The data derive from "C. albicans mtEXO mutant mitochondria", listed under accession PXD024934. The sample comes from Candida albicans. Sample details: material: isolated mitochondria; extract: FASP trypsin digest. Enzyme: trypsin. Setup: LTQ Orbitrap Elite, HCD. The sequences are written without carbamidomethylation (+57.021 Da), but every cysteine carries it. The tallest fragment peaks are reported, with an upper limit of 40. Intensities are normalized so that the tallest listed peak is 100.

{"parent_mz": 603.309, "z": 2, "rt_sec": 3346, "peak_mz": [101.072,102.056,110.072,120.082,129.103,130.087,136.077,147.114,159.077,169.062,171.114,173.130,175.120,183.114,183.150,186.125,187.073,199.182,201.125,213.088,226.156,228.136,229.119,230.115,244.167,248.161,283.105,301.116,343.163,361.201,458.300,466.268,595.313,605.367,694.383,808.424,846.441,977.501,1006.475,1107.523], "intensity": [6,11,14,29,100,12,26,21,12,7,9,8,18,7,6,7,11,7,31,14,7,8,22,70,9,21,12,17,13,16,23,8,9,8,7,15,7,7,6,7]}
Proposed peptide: VEEQDFPITK (confidence 99%)
Modified residues: none; Elemental formula: C54H84N12O19; Cleavages seen: 5 of 9; From protein: MMS19 nucleotide excision repair protein (MET18, A0A1D8PJ95); Position in protein: 884-893; Organism: Candida albicans; Neutral mass: 1204.603 Da
Ion assignments: 147.114 [y1] | 248.161 [y2] | 458.300 [y4] | 605.367 [y5] | 977.501 [y8] | 229.119 [b2] | 129.103 [y1-H2O] | 130.087 [y1-NH3] | 201.125 [a2] | 101.072 [imm. Q] | 102.056 [imm. E] | 120.082 [imm. F]